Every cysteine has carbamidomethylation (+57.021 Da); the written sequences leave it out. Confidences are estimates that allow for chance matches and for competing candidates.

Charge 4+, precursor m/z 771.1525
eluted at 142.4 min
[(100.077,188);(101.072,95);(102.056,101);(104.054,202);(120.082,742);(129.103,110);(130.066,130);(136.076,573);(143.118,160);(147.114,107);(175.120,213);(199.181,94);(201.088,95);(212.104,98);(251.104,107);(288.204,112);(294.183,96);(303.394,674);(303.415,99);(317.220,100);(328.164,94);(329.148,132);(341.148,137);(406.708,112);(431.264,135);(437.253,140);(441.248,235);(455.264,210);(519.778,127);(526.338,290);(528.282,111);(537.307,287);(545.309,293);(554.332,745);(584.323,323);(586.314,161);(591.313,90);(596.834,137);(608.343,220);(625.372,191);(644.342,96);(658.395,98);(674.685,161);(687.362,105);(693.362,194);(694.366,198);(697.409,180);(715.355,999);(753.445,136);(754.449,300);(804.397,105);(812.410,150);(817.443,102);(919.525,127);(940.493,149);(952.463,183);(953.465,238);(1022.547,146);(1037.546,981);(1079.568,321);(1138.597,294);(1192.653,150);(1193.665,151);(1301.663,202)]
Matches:
1. RPFNAEPPIGLLAEQFYTPNELFYVR | confident, 99%
Molecular formula: C146H213N35O39
Precursor error: +1.6 ppm
Backbone bonds with an ion: 15 of 25
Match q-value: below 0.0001
Measured neutral mass: 3080.581 Da
Peak identities: immonium Q = 101.072, immonium E = 102.056, immonium F = 120.082, immonium Y = 136.076, y(1) = 175.120, AE internal = 201.088, PN internal = 212.104, AEQ internal = 329.148, PNE internal = 341.148, b(7)++ = 406.708, y(3) = 437.253, y(4) = 584.323, b(5) = 586.314, b(11)++ = 596.834, a(6) = 687.362, y(5) = 697.409, b(6) = 715.355, b(7) = 812.410, b(15)++ = 817.443, y(7) = 940.493, b(9) = 1022.547, y(8) = 1037.546, b(10) = 1079.568, y(9) = 1138.597, b(11) = 1192.653, b(11) iso1 = 1193.665, y(10) = 1301.663

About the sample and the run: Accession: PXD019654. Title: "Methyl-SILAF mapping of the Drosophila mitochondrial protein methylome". Organism(s): Drosophila melanogaster. Proteolysis was carried out with trypsin. Frag. method: HCD.